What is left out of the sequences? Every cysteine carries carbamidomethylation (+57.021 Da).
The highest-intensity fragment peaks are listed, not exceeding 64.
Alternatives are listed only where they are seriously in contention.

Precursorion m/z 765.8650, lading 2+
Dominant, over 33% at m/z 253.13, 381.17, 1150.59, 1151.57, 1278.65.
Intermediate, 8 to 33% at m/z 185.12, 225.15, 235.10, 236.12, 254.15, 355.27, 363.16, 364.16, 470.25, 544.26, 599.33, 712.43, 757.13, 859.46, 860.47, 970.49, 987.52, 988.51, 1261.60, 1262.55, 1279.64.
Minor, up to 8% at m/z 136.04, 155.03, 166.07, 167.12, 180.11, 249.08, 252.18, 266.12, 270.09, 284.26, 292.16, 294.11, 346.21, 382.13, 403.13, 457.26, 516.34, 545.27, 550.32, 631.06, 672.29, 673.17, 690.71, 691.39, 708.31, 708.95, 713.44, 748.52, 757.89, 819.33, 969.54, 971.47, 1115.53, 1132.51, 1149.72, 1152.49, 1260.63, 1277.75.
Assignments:
ion	m/z
y1 +R(+10)	185.12
y2 +V	284.26
y3 +A	355.27
y4 +D	470.25
y5 +E	599.33
y6 +L	712.43
y7 +F	859.46
y8 +Q	987.52
y9 +Y	1150.59
y10 +Q	1278.65
y11^2 +H	708.31
b2 +DH	253.13
b3 +Q	381.17
b4 +Y	544.26
b5 +Q	672.29
b6 +F	819.33
y2-H2O	266.12
y8-H2O	969.54
y8-NH3	970.49
y9-H2O	1132.51
y10-H2O	1260.63
y10-NH3	1261.60
b2-H2O	235.10
b2-NH3	236.12
b3-H2O	363.16
a2	225.15
a4	516.34
precursor-H2O^2	757.13
imm. Y	136.04
b3 13C	382.13
b4 13C	545.27
b5 13C	673.17
y6 13C	713.44
y7 13C	860.47
y8-NH3 13C	971.47
y8 13C	988.51
y9 13C	1151.57
y10-NH3 13C	1262.55
y10 13C	1279.64
Hits:
1) DHQYQFLEDAVR(+10)	99%
Molecular formula: C61[13C]6H97N15[15N]4O22
Theoretical neutral mass: 1529.7138 Da
Cleavages seen: 11 of 11
Protein match: Transcription intermediary factor 1-beta (TRIM28, Q13263)
Residues: 239-250
Measured neutral mass: 1529.715 Da
Stretches of unproven order: none

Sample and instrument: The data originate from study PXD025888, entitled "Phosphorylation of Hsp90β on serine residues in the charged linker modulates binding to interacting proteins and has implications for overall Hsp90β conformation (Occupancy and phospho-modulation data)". Sample from Homo sapiens. Instrument = Orbitrap Fusion. MS2 resolution: low (0.5 m/z tolerance).